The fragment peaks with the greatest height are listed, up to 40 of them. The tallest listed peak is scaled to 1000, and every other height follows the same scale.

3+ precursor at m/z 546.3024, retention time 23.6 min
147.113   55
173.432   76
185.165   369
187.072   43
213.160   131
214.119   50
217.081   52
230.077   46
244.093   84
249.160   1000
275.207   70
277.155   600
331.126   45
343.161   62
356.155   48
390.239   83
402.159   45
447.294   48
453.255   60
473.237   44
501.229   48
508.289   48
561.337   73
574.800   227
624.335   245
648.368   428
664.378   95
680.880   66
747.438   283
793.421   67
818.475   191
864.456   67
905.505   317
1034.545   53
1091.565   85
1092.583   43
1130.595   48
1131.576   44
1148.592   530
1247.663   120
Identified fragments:
y1	147.113
y2	275.207
y4	447.294
y5	561.337
y6	648.368
y7	747.438
y8	818.475
y9	905.505
y9++	453.255
y10	1034.545
y11	1091.565
y12	1148.592
y12++	574.800
y13	1247.663
y13++	624.335
y14++	680.880
b2	277.155
b3	390.239
y12-NH3	1131.576
a2	249.160
IV-CO internal	185.165
GE internal	187.072
IV internal	213.160
VGG internal	214.119
ES internal	217.081
GGE internal	244.093
GGES internal	331.126
VGGE internal	343.161
Sequence: IYIVGGESAVSNTAKK, high
PTMs: none | Chemical formula: C72H121N19O24 | Monoisotopic mass: 1635.8832 Da | Precursor error: +1.3 ppm | Protein: Cell wall binding protein cwp2 (cwp2, Q183M5) | Location: 401-416 | Species: Clostridioides difficile | Observed mass: 1635.885 Da | Order not shown by the fragments: I1-Y2, T13-A14

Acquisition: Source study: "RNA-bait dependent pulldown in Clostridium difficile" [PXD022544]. Organism(s): Clostridioides difficile 630. Bait RNAs coupled to adaptor-biotin streptavidin Dynabeads M-270; lysate applied, washed, eluted with LDS sample buffer; LC-MS/MS on Orbitrap Fusion. Experimental condition: strain: 630; material: cell lysate; extract: RNA-bait pull-down eluate (streptavidin beads). Digestion enzyme: trypsin. Note that the data were acquired on Orbitrap Fusion with HCD fragmentation.